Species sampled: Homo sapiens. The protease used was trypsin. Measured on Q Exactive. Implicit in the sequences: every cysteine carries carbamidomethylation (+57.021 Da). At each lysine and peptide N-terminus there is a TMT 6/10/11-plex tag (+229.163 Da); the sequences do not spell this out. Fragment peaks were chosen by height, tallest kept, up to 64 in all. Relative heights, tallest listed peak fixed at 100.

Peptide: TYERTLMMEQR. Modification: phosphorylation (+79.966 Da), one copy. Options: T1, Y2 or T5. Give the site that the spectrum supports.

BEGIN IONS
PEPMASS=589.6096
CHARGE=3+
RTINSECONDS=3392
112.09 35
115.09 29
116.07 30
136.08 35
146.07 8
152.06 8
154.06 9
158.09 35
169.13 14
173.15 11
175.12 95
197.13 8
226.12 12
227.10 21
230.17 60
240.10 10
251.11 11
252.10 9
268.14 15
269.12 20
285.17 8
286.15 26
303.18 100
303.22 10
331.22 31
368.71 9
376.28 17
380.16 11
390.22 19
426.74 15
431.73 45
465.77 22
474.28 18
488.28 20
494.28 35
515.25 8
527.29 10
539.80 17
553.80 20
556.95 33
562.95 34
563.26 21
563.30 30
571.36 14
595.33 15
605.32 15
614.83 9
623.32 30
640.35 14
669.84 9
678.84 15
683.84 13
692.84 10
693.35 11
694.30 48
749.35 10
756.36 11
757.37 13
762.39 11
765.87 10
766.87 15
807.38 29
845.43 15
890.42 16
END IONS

It sits on T5: TYERT[Phospho]LMMEQR. Fits T5, not Y2: b4(2+) at 390.22, b2 at 494.28 and b3 at 623.32. b1 at 331.22, b2 at 494.28 and b3 at 623.32 can be matched with the modification on T5, but not with it on T1.

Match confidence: 0.99
Fragment matches:
112.09  imm(R-17)
136.08  imm(Y)
158.09  y1-17
175.12  y1
230.17  tag ion
285.17  y2-18
286.15  y2-17
303.18  y2
303.22  a1
331.22  b1
390.22  b4(2+)
431.73  b5-98(2+)
488.28  b6-98(2+)
494.28  b2
553.80  b7-98(2+)
556.95  precursor-98(3+)
563.26  y4
595.33  a3
605.32  b3-18
623.32  b3
683.84  b9-98(2+)
694.30  y5
762.39  b4-17
807.38  y6
890.42  y7-98